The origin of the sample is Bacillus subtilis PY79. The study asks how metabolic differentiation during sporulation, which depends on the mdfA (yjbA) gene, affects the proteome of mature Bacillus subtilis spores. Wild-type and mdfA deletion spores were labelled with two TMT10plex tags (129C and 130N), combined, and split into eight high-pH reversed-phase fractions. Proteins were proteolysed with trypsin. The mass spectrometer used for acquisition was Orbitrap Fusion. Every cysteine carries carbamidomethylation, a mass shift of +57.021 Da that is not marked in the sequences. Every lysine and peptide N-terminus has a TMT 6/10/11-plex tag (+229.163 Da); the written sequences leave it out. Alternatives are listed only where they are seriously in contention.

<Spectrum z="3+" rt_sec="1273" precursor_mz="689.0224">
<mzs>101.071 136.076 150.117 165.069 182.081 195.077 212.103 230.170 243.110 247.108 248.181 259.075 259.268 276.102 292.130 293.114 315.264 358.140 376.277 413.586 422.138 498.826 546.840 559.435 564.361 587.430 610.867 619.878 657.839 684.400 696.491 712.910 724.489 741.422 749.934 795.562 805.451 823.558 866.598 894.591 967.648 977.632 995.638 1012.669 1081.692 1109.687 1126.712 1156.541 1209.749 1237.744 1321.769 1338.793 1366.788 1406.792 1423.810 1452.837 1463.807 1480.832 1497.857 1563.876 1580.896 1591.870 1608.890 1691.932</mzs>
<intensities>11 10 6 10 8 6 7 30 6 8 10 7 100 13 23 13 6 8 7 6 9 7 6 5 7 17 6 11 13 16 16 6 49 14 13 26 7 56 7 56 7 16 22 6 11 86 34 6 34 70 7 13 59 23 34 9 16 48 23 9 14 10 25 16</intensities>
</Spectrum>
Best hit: KHVATNQEGGQM[Oxidation]QY
Posterior probability: 99%
Formula: C82[13C]8H143N23[15N]2O28S; Monoisotopic mass: 2064.0464 Da; Bond coverage: 12 of 13; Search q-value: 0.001; Protein: Catalase X (katX, P94377); Position in protein: 393-406; Taxon: Bacillus subtilis; Observed mass: 2064.045 Da; Cleavage: one end was not made by the enzyme; Stretches of unproven order: M12-Q13
Peaks accounted for: 101.071 -> imm Q; 136.076 -> imm Y; 182.081 -> y1; 230.170 -> cleaved tag; 243.110 -> NQ internal; 276.102 -> QM[Oxidation] internal; 292.130 -> y2-H2O; 293.114 -> y2-NH3; 559.435 -> a1; 587.430 -> b1; 610.867 -> b7-NH3 2+; 696.491 -> a2; 724.489 -> b2; 795.562 -> a3; 823.558 -> b3; 866.598 -> a4; 894.591 -> b4; 967.648 -> a5; 977.632 -> b5-H2O; 995.638 -> b5; 1081.692 -> a6; 1109.687 -> b6; 1209.749 -> a7; 1237.744 -> b7; 1338.793 -> a8; 1366.788 -> b8; 1406.792 -> b9-NH3; 1423.810 -> b9; 1452.837 -> a10; 1463.807 -> b10-NH3; 1480.832 -> b10; 1580.896 -> a11; 1591.870 -> b11-NH3; 1608.890 -> b11; 1691.932 -> b12-CH4SO